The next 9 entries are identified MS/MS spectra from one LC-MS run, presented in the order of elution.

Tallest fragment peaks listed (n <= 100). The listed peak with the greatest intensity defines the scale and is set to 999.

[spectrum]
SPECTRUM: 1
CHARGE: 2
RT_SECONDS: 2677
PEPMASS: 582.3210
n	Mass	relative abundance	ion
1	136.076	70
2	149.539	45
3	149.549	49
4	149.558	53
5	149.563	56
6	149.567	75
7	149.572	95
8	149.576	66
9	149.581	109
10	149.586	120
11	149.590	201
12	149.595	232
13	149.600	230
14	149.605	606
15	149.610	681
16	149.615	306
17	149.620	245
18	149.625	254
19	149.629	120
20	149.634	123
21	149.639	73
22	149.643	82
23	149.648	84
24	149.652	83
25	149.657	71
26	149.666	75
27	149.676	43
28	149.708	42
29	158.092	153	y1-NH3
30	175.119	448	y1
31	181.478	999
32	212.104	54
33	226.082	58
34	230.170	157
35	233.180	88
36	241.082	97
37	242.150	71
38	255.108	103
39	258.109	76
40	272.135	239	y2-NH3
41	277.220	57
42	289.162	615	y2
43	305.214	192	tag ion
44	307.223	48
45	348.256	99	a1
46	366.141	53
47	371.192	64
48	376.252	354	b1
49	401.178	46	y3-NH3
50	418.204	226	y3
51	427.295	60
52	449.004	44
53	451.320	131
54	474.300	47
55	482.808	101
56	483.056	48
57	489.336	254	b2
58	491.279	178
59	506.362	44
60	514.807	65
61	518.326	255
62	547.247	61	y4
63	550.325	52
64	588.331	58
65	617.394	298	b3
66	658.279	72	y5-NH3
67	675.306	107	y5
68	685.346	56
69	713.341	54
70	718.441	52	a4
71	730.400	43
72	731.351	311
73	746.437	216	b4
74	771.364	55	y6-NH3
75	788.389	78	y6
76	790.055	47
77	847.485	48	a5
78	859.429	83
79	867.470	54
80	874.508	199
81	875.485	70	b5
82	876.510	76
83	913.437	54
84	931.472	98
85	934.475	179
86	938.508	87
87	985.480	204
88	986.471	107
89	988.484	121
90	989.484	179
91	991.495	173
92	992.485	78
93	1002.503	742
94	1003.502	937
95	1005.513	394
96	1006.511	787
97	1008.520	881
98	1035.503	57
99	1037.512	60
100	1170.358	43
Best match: [+304.2071]-ALQEENR [99%]
Mods: a TMTpro tag on the N-terminus
Explained intensity: 22%
Observed mass: 1162.627 Da
Order taken from the database: none

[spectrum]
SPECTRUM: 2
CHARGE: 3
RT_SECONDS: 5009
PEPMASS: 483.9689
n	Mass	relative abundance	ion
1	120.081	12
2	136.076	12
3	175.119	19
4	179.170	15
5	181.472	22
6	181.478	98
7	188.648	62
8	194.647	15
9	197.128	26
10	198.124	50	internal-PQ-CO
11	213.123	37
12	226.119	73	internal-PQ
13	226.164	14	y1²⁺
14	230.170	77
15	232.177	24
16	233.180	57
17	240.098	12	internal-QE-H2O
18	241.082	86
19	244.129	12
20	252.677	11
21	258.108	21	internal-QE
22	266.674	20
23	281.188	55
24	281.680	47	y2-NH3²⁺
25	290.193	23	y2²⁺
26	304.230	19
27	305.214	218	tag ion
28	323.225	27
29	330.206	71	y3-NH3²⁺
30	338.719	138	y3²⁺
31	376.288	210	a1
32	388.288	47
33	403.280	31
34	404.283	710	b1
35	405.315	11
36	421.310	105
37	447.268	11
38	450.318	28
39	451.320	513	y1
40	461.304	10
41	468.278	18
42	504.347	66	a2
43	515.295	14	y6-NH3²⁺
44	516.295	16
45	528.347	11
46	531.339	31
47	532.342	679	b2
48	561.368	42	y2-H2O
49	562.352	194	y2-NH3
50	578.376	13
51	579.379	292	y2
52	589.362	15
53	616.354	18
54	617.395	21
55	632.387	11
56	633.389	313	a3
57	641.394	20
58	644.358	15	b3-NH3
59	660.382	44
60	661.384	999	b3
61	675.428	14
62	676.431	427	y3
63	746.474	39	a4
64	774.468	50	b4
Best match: [+304.2071]-VQEIPQK[+304.2071] [99%]
Mods: a TMTpro tag on the N-terminus and a TMTpro tag on K7
Explained intensity: 82%
Observed mass: 1448.885 Da
Order taken from the database: none

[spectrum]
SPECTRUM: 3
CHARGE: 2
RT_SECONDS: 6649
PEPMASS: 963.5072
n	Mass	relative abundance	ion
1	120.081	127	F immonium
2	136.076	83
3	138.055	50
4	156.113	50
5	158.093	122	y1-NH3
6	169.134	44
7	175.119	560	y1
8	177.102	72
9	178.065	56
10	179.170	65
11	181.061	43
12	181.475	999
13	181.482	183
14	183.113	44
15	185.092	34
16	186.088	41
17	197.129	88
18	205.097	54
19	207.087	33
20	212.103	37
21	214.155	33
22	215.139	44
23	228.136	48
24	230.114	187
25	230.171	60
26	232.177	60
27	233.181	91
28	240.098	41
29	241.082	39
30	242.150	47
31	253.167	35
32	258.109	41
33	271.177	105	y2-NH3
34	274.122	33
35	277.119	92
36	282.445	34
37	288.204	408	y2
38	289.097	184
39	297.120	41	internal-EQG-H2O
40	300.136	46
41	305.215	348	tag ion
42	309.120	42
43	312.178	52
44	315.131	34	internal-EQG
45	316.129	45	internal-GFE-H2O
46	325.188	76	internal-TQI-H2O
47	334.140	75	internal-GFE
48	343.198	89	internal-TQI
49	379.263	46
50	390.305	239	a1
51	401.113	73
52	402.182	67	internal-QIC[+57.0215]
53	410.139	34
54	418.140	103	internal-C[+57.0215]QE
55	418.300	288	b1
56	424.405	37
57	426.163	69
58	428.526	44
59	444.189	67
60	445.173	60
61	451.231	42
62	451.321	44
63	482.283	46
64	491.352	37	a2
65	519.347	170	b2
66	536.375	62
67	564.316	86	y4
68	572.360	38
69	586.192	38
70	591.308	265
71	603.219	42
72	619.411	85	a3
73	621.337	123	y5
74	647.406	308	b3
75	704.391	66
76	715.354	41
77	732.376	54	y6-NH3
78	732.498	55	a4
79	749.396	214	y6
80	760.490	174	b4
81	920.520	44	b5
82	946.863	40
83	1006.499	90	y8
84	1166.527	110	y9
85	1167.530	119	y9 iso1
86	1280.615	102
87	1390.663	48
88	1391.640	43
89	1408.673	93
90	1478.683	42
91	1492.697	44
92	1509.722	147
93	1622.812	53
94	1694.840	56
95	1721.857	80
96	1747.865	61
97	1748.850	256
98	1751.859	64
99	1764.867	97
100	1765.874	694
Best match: [+304.2071]-LTQIC[+57.0215]QEQGFEIR [99%]
Mods: a TMTpro tag on the N-terminus and carbamidomethylation on C5
Explained intensity: 41%
Observed mass: 1925.000 Da
Order taken from the database: Q6-E7, F10-E11

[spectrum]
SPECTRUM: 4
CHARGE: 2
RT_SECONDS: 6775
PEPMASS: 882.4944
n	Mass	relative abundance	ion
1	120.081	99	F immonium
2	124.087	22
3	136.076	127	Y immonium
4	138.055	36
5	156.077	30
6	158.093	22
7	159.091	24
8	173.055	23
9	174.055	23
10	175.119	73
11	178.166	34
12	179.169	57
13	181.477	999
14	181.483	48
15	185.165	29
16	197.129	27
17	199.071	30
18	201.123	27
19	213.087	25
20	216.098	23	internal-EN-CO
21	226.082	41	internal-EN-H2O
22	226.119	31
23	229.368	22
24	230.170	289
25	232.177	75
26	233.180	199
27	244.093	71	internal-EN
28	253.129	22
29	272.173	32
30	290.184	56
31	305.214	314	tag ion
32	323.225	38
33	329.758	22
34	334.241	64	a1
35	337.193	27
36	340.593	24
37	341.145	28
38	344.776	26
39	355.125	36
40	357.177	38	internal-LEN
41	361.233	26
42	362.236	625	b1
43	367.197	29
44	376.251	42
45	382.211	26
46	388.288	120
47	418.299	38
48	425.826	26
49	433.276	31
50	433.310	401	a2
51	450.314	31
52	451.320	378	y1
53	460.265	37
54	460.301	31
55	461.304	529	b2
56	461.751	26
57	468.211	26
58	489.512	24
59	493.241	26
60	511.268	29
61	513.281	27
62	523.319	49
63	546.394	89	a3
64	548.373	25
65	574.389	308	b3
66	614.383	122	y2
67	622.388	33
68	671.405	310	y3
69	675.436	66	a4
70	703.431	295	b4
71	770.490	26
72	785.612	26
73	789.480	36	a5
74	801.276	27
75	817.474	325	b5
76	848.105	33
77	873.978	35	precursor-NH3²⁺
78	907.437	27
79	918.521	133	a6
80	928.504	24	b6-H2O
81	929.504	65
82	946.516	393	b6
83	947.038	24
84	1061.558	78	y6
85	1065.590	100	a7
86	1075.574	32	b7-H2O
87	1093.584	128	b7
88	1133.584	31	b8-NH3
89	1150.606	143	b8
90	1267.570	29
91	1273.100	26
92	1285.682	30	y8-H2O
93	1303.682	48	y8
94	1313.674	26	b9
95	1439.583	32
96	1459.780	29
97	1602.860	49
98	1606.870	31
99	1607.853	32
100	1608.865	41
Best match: [+304.2071]-GVLENEFGYK[+304.2071] [99%]
Mods: a TMTpro tag on the N-terminus and a TMTpro tag on K10
Explained intensity: 60%
Observed mass: 1762.974 Da
Order taken from the database: none

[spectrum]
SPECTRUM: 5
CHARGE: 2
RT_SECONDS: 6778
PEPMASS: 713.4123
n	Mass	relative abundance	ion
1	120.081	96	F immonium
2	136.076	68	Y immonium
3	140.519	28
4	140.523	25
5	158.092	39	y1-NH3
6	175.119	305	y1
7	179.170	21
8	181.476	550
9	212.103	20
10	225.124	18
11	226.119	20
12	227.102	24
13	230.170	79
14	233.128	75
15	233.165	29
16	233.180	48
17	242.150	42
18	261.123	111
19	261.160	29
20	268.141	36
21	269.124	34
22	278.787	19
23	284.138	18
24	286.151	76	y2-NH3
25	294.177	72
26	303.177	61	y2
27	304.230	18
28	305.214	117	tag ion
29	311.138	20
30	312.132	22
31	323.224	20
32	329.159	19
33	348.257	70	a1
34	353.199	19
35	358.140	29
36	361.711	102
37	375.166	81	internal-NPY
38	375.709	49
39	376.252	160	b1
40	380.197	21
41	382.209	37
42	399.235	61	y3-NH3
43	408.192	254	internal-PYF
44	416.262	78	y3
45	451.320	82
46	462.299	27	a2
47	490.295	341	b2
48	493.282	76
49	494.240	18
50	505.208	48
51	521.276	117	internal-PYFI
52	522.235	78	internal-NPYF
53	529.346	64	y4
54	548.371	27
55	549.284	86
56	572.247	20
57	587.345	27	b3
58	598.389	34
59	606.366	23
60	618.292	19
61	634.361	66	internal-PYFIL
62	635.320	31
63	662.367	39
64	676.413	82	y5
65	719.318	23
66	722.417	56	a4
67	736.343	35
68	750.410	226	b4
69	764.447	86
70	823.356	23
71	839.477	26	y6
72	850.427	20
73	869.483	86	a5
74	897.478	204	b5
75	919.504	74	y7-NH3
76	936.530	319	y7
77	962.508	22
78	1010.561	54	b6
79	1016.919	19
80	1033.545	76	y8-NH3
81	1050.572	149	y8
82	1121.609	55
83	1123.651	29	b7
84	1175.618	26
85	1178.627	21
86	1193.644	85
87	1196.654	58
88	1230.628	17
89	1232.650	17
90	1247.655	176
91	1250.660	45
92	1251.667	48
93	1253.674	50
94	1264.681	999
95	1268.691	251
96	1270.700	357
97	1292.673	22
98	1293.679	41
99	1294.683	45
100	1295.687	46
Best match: [+304.2071]-ANPYFILQR [99%]
Mods: a TMTpro tag on the N-terminus
Explained intensity: 43%
Observed mass: 1424.810 Da
Order taken from the database: none

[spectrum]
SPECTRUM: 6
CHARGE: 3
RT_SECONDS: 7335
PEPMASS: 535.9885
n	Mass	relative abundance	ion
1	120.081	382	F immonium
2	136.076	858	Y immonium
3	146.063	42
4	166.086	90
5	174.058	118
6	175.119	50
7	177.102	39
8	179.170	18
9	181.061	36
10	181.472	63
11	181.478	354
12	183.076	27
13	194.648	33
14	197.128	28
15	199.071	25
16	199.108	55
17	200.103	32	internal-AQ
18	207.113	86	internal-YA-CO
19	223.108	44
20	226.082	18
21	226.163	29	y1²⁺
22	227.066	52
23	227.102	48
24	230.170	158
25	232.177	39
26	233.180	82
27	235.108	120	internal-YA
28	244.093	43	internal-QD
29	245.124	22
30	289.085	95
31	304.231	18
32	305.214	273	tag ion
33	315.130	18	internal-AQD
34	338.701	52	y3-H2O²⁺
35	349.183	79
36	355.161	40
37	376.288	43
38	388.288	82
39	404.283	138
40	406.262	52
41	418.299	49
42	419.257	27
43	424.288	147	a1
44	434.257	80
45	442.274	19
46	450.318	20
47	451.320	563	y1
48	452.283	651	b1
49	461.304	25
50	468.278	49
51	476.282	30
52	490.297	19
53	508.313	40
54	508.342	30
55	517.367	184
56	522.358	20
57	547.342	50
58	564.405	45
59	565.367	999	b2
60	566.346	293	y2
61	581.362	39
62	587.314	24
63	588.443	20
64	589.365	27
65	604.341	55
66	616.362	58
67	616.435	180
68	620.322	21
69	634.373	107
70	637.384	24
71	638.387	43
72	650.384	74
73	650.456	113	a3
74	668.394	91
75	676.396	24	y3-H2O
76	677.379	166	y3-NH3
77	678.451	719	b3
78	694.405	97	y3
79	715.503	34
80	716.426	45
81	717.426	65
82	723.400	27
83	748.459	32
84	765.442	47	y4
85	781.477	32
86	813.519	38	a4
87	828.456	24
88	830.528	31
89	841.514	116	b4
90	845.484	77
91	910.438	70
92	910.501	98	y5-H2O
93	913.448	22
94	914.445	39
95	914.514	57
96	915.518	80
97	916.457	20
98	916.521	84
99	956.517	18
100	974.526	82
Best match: [+304.2071]-FLIYAQDK[+304.2071] [99%]
Mods: a TMTpro tag on the N-terminus and a TMTpro tag on K8
Explained intensity: 58%
Observed mass: 1604.944 Da
Order taken from the database: none

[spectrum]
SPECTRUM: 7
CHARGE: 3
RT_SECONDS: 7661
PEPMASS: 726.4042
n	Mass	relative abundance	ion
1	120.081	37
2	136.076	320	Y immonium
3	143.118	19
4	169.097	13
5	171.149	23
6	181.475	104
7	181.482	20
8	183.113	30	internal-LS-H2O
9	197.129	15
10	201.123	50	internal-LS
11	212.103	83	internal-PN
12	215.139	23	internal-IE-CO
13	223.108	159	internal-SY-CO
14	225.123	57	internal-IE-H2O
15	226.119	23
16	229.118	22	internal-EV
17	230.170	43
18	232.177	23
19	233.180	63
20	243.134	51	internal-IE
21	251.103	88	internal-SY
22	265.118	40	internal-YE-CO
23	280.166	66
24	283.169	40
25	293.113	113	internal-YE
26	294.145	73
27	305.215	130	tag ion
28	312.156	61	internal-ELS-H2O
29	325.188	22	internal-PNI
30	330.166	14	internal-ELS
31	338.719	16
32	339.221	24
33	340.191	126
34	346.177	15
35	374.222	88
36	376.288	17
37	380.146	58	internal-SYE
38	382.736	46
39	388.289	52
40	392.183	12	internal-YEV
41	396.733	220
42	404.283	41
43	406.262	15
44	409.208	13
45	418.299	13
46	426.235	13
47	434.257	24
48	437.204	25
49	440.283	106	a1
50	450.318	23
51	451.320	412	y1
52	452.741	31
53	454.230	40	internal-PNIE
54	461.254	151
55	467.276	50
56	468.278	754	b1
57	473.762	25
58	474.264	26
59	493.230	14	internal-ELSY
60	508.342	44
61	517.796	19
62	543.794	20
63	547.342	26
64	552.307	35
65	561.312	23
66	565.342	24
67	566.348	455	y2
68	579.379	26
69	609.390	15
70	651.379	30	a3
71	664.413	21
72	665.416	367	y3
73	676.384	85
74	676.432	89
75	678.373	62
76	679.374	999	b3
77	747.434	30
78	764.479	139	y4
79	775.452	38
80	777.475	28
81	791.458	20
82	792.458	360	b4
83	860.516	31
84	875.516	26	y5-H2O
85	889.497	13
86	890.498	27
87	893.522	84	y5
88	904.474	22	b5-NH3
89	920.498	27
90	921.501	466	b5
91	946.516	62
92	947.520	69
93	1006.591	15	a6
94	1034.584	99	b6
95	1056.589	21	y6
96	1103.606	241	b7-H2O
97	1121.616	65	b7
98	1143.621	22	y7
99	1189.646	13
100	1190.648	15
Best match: [+304.2071]-YPNIELSYEVVDK[+304.2071] [99%]
Mods: a TMTpro tag on the N-terminus and a TMTpro tag on K13
Explained intensity: 71%
Observed mass: 2176.191 Da
Order taken from the database: P2-N3
Another precursor seems to contribute: [+304.2071]-ELEVNGIEFYPQK[+304.2071] (3+, m/z 725.40): b2 at 547.34 | y2 at 579.38 | b3 at 676.38 | y3 at 676.43 | b4 at 775.45 | b5 at 889.50 | b6 at 946.52

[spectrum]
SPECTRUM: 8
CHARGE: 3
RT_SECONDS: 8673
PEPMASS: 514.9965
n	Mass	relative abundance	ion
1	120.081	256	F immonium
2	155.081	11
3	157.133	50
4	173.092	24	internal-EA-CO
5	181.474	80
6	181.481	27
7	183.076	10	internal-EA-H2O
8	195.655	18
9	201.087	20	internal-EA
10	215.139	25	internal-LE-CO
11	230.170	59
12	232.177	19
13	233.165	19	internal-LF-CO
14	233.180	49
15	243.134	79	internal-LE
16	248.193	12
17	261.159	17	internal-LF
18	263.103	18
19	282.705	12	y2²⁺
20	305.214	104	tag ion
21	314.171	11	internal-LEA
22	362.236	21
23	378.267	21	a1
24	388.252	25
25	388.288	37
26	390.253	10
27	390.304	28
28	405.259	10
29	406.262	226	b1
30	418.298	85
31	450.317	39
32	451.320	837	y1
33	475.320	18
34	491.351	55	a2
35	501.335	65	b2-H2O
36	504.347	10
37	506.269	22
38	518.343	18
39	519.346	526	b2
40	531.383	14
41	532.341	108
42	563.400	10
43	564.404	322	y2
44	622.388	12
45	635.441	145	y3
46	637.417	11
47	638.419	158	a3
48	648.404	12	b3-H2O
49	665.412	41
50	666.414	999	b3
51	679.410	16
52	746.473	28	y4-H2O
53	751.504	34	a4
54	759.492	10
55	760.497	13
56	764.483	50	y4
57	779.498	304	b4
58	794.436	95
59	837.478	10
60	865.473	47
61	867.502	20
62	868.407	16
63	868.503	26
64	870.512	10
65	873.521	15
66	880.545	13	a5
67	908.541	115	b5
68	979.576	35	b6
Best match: [+304.2071]-TLFLEALK[+304.2071] [99%]
Mods: a TMTpro tag on the N-terminus and a TMTpro tag on K8
Explained intensity: 80%
Protein: Protein diaphanous homolog 2 (Diaph2, O70566)
Observed mass: 1541.968 Da
Order taken from the database: none

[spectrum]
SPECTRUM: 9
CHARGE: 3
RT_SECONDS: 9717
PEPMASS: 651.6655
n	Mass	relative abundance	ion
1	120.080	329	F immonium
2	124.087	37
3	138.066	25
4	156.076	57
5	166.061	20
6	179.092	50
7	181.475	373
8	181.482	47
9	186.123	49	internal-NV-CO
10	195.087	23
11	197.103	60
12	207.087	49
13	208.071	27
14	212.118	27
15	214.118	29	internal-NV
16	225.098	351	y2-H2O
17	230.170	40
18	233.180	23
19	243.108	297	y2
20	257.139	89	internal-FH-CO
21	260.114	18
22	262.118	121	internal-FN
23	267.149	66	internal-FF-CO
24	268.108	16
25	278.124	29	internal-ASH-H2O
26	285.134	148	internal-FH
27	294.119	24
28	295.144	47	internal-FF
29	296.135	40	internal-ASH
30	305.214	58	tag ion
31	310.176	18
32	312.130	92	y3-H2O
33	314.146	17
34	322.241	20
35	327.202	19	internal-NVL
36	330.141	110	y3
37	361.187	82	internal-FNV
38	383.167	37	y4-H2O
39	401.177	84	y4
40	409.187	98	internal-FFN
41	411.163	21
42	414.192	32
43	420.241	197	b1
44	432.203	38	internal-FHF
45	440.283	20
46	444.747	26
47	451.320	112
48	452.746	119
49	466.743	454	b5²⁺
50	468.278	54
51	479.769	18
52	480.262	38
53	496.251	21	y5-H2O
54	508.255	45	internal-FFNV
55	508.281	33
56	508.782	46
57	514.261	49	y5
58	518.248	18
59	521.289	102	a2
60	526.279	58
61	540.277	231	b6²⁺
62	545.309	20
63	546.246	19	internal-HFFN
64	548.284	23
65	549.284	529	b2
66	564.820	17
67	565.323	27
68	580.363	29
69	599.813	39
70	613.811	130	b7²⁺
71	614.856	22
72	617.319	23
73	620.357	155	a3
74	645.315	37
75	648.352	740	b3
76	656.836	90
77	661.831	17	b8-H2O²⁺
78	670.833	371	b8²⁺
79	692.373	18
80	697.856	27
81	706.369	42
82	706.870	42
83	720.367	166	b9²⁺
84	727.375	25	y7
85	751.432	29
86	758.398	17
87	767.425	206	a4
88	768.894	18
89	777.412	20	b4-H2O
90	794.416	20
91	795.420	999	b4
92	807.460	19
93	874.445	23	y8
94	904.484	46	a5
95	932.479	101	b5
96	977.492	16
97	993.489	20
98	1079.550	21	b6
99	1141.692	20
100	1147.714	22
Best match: [+304.2071]-DEVFHFFNVLASHS [99%]
Mods: a TMTpro tag on the N-terminus
Explained intensity: 76%
Observed mass: 1951.975 Da
Order taken from the database: H13-S14

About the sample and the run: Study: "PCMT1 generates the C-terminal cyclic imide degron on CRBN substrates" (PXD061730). Species listed for the study: Homo sapiens and Mus musculus. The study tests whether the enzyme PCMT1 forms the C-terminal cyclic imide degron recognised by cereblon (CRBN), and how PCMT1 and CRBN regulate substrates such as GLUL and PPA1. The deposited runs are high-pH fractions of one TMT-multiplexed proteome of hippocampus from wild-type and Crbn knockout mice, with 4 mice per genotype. Protease: trypsin. Mass spectrometer Orbitrap Eclipse, fragmentation HCD.